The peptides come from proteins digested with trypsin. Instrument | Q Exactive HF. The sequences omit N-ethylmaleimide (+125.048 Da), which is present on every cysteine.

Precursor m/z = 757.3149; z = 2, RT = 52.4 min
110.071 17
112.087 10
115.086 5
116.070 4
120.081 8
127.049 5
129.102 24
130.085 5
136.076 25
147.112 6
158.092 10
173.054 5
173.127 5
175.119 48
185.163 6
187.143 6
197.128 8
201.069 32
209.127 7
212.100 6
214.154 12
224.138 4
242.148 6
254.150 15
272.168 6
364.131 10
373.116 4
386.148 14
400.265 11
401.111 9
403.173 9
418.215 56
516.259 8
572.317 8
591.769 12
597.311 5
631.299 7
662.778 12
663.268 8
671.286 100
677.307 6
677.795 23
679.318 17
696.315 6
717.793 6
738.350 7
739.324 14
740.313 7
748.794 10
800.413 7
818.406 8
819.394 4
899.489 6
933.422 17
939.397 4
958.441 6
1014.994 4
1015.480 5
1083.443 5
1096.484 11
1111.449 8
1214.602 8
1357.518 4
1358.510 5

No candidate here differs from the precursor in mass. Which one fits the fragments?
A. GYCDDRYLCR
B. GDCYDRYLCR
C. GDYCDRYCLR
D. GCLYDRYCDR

GDCYDRYLCR, choice B.

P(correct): 0.99
Assignments: 112.087 [immonium R-NH3], 136.076 [immonium Y], 158.092 [y1-NH3], 173.054 [b2], 175.119 [y1], 373.116 [a3], 386.148 [y2-NH3], 401.111 [b3], 403.173 [y2], 418.215 [y5²⁺], 516.259 [y3], 662.778 [y8-NH3²⁺], 671.286 [y8²⁺], 679.318 [y4], 748.794 [parent-NH3²⁺], 933.422 [y6-NH3], 1096.484 [y7-NH3], 1111.449 [b8]